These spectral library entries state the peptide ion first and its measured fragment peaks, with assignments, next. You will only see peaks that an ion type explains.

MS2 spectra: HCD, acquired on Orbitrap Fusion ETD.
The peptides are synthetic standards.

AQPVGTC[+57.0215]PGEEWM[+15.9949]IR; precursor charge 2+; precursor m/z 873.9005
133.0429  35 = imm(C(cam))
169.1334  373 = int. PV-28
172.1081  25 = a2
175.1187  48 = y1
183.0764  159 = b2-17
197.1283  199 = int. PV
200.1028  342 = b2
254.1493  161 = int. PVG
262.0844  12 = int. TC[+57.0215]
271.1764  12 = y2-17
288.2029  30 = y2
297.1560  69 = b3
301.0962  62 = int. GTC[+57.0215]-18
319.1065  39 = int. GTC[+57.0215]
325.1863  19 = int. QPV
355.1957  105 = int. PVGT
368.2295  19 = a4
396.2206  47 = b4
435.2380  30 = y3
515.2269  126 = int. PVGTC[+57.0215]
517.2409  55 = y8^2
536.2841  12 = b6-18
554.2932  23 = b6
557.3200  34 = y4-64
597.2557  108 = y9^2
621.3210  74 = y4
667.2902  43 = y11-18^2
676.2888  11 = y11^2
686.3604  33 = y5-64
714.3184  41 = b7
716.8221  21 = y12-18^2
725.8259  33 = y12^2
742.3518  220 = y13-64^2
750.3589  83 = y5
765.3449  197 = y13-18^2
774.3519  1000 = y13^2
829.3783  23 = y14-18^2
879.4034  25 = y6
936.4193  65 = y7
969.4767  396 = y8-64
1016.4445  12 = y8-17
1033.4761  774 = y8
1129.5099  136 = y9-64
1193.5029  201 = y9
1230.5574  67 = y10-64
1287.5791  284 = y11-64
1294.5608  98 = y10
1295.5452  22 = b12-17
1333.5625  32 = y11-18
1351.5740  415 = y11
1386.6418  46 = y12-64
1483.6982  175 = y13-64
1547.6990  188 = y13
Est. probability: 0.99

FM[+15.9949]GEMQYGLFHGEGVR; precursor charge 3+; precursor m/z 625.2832
101.0707  51 = imm(Q)
104.0527  121 = imm(M)
110.0714  190 = imm(H)
120.0808  1000 = imm(F)
136.0758  344 = imm(Y)
175.1184  144 = y1
187.0714  110 = int. GE
205.0639  34 = int. M[+15.9949]G
231.1127  247 = b2-64
260.1043  206 = int. MQ
288.1337  42 = b3-64
292.1306  181 = int. QY
295.1106  238 = b2
318.1091  52 = int. GEM
327.6693  206 = y6^2
331.2089  174 = y3
334.1045  40 = int. M[+15.9949]GE
401.2002  158 = y7^2
460.2522  39 = y4
481.1782  52 = b4
486.2563  225 = y9^2
517.2715  578 = y5
567.7874  350 = y10^2
603.9488  251 = parent-64^3
604.2819  334 = parent-64^3+i
622.8116  143 = y11-18^2
623.3066  330 = y11-17^2
631.8211  51 = y11^2
654.3287  552 = y6
676.2764  36 = b6-64
697.3384  337 = y12^2
752.8581  36 = y13-18^2
753.3495  41 = y13-17^2
761.8503  37 = y13^2
762.3614  43 = y13^2+i
781.3625  46 = y14-18^2
790.3689  833 = y14^2
801.3981  480 = y7
831.8916  98 = y15-64^2
863.8884  90 = y15^2
864.3975  115 = y15^2+i
914.4871  134 = y8
971.5047  566 = y9
1134.5723  374 = y10
1262.6331  51 = y11
Est. probability: 0.99

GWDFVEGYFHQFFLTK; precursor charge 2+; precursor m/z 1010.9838
120.0804  98 = imm(F)
129.1017  71 = y1-18
130.0868  69 = y1-17
147.1133  106 = y1
216.1121  98 = a2
244.1093  441 = b2
248.1603  170 = y2
359.1346  1000 = b3
413.1920  90 = int. FHQ
478.2119  165 = a4
506.1983  141 = b4
508.3223  113 = y4
831.9109  116 = y13^2
920.4917  116 = y7
1067.5707  148 = y8
1287.6497  311 = y10
1416.6847  240 = y11
1417.6837  311 = y11+i
1515.7606  146 = y12
Est. probability: 0.99

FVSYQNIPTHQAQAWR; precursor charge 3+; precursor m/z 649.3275
101.0710  63 = imm(Q)
110.0712  40 = imm(H)
120.0807  735 = imm(F)
136.0757  58 = imm(Y)
175.1185  60 = y1
187.1072  33 = int. VS
200.1392  52 = int. NI-28
219.1488  1000 = a2
223.1074  146 = int. SY-28
228.1339  22 = int. NI
243.1084  144 = int. QN
247.1437  269 = b2
251.1022  65 = int. SY
292.1292  74 = int. YQ
316.1649  46 = y5^2
334.1754  65 = b3
356.1924  54 = int. QNI
361.1501  22 = int. SYQ-18
361.1974  31 = y2
379.1600  91 = int. SYQ
406.1719  63 = int. YQN
432.2350  45 = y3
448.7276  109 = y7^2
464.2231  22 = int. PTHQ
493.2033  236 = int. SYQN
499.2534  36 = y8^2
538.7724  16 = y9-18^2
539.2642  21 = y9-17^2
547.7773  390 = y9^2
560.2926  60 = y4
604.3196  88 = y10^2
631.3321  138 = y5
643.6551  19 = parent-17^3
661.3393  85 = y11^2
716.3632  76 = y12-18^2
716.8594  208 = y12-17^2
725.3702  77 = y12^2
759.3897  132 = y6
806.8993  81 = y13^2
807.4046  99 = y13^2+i
841.9056  93 = y14-17^2
850.4171  465 = y14^2
850.9188  565 = y14^2+i
891.4432  20 = y15-17^2
896.4455  83 = y7
899.9505  32 = y15^2
900.4582  41 = y15^2+i
997.4915  54 = y8
1076.5367  21 = y9-18
1077.5231  40 = y9-17
1094.5477  986 = y9
1207.6260  41 = y10
1321.6765  49 = y11
Est. probability: 0.99

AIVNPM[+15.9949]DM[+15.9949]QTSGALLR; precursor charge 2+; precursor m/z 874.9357
157.1335  213 = a2
175.1189  121 = y1
185.1281  299 = b2
186.1243  40 = int. VN-28
212.1031  13 = int. NP
213.1591  13 = int. IV
214.1193  78 = int. VN
245.0947  75 = int. PM[+15.9949]
266.1860  19 = b3-18
284.1962  118 = b3
288.2032  69 = y2
360.1227  45 = int. PM[+15.9949]D
398.2369  30 = b4
401.2852  68 = y3
472.3229  10 = y4
529.3431  79 = y5
595.7957  29 = y11-64^2
616.3762  153 = y6
627.7921  37 = y11^2
635.2103  10 = int. PM[+15.9949]DM[+15.9949]Q
644.3208  573 = y12-64^2
667.3118  99 = y12-18^2
676.3196  1000 = y12^2
701.3389  71 = y13-64^2
717.4232  141 = y7
724.3373  28 = y13-18^2
733.3385  103 = y13^2
733.8516  27 = y13^2+i
828.4570  16 = y8-17
845.4846  116 = y8
928.5178  68 = y9-64
992.5148  98 = y9
1043.5494  126 = y10-64
1089.5233  11 = y10-18
1107.5442  155 = y10
1254.5635  30 = y11
1287.6379  268 = y12-64
1351.6316  153 = y12
1401.6930  69 = y13-64
Est. probability: 0.99

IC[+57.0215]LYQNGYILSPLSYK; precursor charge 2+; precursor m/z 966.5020
130.0862  67 = y1-17
136.0755  106 = imm(Y)
246.1266  372 = a2
274.1224  1000 = b2
387.2048  440 = b3
397.2041  123 = y3
437.1826  131 = int. C[+57.0215]LY
607.3436  872 = y5
694.3766  673 = y6
807.4568  316 = y7
920.5350  473 = y8
1083.5924  127 = y9
1140.6373  313 = y10
1254.6591  357 = y11
1365.7137  133 = y12-17
1382.7161  140 = y12
1658.8480  119 = y14
Est. probability: 0.99